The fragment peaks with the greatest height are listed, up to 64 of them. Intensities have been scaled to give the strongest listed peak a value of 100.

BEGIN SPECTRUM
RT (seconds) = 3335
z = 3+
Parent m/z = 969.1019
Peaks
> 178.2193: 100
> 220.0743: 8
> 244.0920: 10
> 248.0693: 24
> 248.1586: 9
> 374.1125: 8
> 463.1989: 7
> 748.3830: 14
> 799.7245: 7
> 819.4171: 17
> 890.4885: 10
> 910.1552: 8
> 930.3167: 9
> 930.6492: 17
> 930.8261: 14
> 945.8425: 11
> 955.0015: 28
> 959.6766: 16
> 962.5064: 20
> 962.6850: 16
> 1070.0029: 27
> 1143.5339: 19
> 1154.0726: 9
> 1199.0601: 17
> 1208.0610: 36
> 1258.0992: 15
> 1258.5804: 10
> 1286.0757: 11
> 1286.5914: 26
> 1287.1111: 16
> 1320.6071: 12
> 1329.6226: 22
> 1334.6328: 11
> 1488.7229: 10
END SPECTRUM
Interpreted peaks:
248.16 y2+ +TK
748.38 y7+
819.42 y8+ +A
1334.63 y12+
1070.00 y20++
1143.53 y21++ +F
1208.06 y22++ +E
1329.62 y25++ +SGV
248.07 b2+ +SC(cam)
1199.06 y22-H2O++
1320.61 y25-H2O++
374.11 b4-H2O+
220.07 a2+
Rank 1: SC(cam)SGVEFSTSGHAYTDTGK(gg)ASGNLETK (good)
Calculated monoisotopic mass: 2904.2832 Da
Mass error: +0.2 ppm
Bond coverage: 8 of 26
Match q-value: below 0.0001
Neutral mass: 2904.284 Da

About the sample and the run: Organism of origin: Homo sapiens. Experimental condition: strain: HEK293T; material: cells; genotype: mysterin RING finger mutant (H4014N) overexpression; extract: K-ε-GG ubiquitin remnant peptide enrichment. The digestion used trypsin. Measured on Orbitrap Fusion Lumos (HCD).